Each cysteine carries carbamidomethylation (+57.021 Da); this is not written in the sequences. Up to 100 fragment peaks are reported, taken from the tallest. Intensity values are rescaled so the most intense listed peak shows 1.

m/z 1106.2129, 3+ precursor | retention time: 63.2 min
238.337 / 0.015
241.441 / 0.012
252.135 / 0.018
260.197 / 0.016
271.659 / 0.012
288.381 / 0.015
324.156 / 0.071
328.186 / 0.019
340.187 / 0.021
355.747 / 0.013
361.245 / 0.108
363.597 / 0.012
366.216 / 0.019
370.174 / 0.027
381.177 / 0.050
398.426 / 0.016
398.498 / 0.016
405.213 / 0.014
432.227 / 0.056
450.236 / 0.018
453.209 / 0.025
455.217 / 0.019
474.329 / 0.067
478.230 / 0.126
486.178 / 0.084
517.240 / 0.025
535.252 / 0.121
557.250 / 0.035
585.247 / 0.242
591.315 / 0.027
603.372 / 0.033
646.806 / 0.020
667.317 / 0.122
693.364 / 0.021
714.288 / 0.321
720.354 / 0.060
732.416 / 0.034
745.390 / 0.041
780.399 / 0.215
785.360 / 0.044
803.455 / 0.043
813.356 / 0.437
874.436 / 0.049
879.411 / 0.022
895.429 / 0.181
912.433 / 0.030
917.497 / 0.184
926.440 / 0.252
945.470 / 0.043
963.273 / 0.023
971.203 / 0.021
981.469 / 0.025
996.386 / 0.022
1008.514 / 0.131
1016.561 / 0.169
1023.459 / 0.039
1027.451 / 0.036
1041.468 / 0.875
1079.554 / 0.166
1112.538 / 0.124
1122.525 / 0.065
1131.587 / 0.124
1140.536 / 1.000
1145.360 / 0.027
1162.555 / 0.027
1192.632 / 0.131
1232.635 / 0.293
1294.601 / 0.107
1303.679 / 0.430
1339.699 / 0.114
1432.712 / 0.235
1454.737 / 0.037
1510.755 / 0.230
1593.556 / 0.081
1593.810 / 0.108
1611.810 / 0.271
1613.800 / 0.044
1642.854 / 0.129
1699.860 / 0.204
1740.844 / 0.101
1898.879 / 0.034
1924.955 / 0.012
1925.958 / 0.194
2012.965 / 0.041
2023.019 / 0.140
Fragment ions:
m/z 260.20: y2 +LK
m/z 361.25: y3 +T
m/z 474.33: y4 +I
m/z 603.37: y5 +E
m/z 732.42: y6 +E
m/z 803.46: y7 +A
m/z 917.50: y8 +N
m/z 1016.56: y9 +V
m/z 1131.59: y10 +D
m/z 1232.64: y11 +T
m/z 1303.68: y12 +A
m/z 1432.71: y13 +E
m/z 1642.85: y15 +PL
m/z 1699.86: y16 +G
m/z 1925.96: y18 +PE
m/z 2023.02: y19 +P
m/z 486.18: b4
m/z 585.25: b5 +V
m/z 714.29: b6 +E
m/z 813.36: b7 +V
m/z 926.44: b8 +L
m/z 1041.47: b9 +D
m/z 1140.54: b10 +V
m/z 1294.60: b12 +PG
m/z 1023.46: b9-H2O
m/z 1122.53: b10-H2O
m/z 557.25: a5
m/z 785.36: a7
m/z 1112.54: a10
m/z 252.14: internal PGP
m/z 324.16: internal PPE
m/z 328.19: internal VEV
m/z 340.19: internal PLE
m/z 381.18: internal GPPE
m/z 478.23: internal PGPPE
m/z 535.25: internal PGPPEG
m/z 591.32: internal PPEGPL
Proposed peptides: {"TSCHVEVLDVPGPPEGPLEATDVNAEEITLK": "99%"}
Matched intensity: 70%
Measured neutral mass: 3315.617 Da

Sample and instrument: Derived from Schistosoma mansoni. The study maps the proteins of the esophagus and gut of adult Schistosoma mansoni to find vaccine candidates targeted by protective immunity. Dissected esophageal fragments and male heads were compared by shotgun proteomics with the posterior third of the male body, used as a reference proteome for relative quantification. Adult worms perfused from mice at 45 days, fixed in RNAlater, microdissected; sonicated, RapiGest denaturation, reduction/alkylation, trypsin digestion; nano-LC-MS/MS DDA on Q Exactive HF, Orbitrap Fusion (CID/HCD) or Q Exactive (geLC). Experimental condition: material: esophageal fragment; time: adult, 45 days after mouse infection. Proteins were proteolysed with trypsin.